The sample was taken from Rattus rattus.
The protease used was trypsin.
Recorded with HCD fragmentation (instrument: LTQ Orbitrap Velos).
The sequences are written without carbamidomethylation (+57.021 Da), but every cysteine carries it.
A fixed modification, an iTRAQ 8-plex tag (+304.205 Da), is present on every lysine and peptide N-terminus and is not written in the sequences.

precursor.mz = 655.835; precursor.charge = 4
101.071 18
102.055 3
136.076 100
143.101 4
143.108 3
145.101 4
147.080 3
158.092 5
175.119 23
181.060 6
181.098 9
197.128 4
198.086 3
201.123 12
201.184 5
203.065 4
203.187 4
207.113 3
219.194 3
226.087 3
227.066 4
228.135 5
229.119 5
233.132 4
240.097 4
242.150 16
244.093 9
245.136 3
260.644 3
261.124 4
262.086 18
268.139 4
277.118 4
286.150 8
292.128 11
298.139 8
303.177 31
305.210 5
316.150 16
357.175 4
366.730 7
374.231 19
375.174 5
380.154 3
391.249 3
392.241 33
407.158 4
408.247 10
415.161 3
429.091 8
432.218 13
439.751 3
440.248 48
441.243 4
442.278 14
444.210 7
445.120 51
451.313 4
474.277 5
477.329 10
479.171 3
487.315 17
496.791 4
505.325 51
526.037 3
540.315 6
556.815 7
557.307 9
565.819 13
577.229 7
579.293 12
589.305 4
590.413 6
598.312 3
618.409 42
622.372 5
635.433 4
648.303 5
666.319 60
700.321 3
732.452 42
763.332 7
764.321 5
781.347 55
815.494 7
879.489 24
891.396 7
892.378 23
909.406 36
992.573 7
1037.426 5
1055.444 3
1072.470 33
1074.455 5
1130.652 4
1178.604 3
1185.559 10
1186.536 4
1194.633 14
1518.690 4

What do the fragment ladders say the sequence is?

The precursor has m/z 655.835 and charge 4+, which gives a neutral mass of 2619.311 Da.

y-ion series, C-terminus onward, starting at 19.018 (water plus a proton):
y1 175.119: +156.101 = R
y2 303.177: +128.058 = Q
y3 432.218: +129.041 = E
y4 579.293: +147.075 = F
y5 666.319: +87.026 = S
y6 781.347: +115.028 = D
y7 909.406: +128.059 = Q
y8 1072.470: +163.064 = Y
y9 1185.559: +113.089 = L/I
How far from the last y ion to MH+? 1434.76 = a gap of unknown composition

b-ion ladder, read starting at the N-terminus, from a single proton (1.007):
b1 392.241: +391.234 = S with the terminal +304.21
b2 505.325: +113.084 = L/I
b3 618.409: +113.084 = L/I
b4 732.452: +114.043 = N
b5 879.489: +147.037 = M(+15.99)
b6 992.573: +113.084 = L/I
b8 1194.633: +202.060 = perhaps A + M, or D + S (order unknown)

Given the precursor mass, the b ion at 1194.633 and the y ion at 1185.559 break bonds that are 241.13 apart: perhaps L/I + Q (order unknown)

These singly charged ions give only part of the sequence: SLLNM(ox)L[gap 202.060][gap 241.13]LYQDSFEQR. I and L are not distinguished.

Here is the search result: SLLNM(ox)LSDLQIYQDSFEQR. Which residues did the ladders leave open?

SD weighs 202.059, for the gap of 202.060.
LQ weighs 241.143, for the gap of 241.13.
The whole peptide comes to 2619.316 Da, against 2619.311 measured.

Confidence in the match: 99%
Fragment annotation:
mz,ion
175.119,y1
303.177,y2
432.218,y3
579.293,y4
666.319,y5
781.347,y6
909.406,y7
1072.470,y8
1185.559,y9
392.241,b1
505.325,b2
618.409,b3
732.452,b4
879.489,b5
992.573,b6
1194.633,b8
158.092,y1-NH3
286.150,y2-NH3
648.303,y5-H2O
763.332,y6-H2O
764.321,y6-NH3
891.396,y7-H2O
892.378,y7-NH3
1055.444,y8-NH3
487.315,b2-H2O
815.494,b5-CH4SO
477.329,a2
590.413,a3
201.123,int LS
203.065,int SD
228.135,int LN
229.119,int DL
233.132,int M(ox)L-CO
242.150,int LQ
244.093,int QD
261.124,int M(ox)L
262.086,int NM(ox)
277.118,int FE
292.128,int YQ
298.139,int LSD-H2O
316.150,int LSD
357.175,int DLQ
375.174,int LNM(ox)
407.158,int YQD
444.210,int SDLQ
479.171,int DSFE
101.071,immonium Q
102.055,immonium E
136.076,immonium Y
305.210,cleaved tag